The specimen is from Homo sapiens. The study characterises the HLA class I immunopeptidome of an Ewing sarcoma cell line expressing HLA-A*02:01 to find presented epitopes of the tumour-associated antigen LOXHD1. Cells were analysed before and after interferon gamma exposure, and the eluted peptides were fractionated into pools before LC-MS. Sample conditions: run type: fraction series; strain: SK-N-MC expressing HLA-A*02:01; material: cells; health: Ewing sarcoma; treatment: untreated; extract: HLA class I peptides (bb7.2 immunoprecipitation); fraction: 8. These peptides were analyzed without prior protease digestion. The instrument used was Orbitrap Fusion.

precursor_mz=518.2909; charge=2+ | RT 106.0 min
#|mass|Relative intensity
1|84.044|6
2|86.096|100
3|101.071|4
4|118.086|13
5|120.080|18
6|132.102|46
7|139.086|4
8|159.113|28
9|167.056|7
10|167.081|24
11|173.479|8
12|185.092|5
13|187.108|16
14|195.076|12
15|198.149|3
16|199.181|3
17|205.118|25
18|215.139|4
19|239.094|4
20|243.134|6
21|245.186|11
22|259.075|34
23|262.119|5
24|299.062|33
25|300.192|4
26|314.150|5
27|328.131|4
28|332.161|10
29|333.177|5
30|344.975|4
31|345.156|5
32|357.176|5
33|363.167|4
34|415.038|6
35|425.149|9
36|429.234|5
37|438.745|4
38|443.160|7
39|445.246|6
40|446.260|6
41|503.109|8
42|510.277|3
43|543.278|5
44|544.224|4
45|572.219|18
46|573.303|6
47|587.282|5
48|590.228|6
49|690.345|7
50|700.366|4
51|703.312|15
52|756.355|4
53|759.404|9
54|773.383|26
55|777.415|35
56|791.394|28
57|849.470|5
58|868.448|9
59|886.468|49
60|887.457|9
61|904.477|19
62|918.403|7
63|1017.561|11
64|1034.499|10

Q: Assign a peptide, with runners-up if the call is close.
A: SVLENFTIL (99%)

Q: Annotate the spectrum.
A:
ion	m/z
immonium E-H2O	84.044
immonium L/I	86.096
immonium F	120.080
y1	132.102
a2	159.113
b2	187.108
int TI	215.139
int LE	243.134
y2	245.186
int NF	262.119
b3	300.192
int NFT-H2O	345.156
int LEN	357.176
int NFT	363.167
b4	429.234
b5	543.278
b6	690.345
b7-H2O	773.383
b7	791.394
y7	849.470
b8-H2O	886.468
b8-NH3	887.457
b8	904.477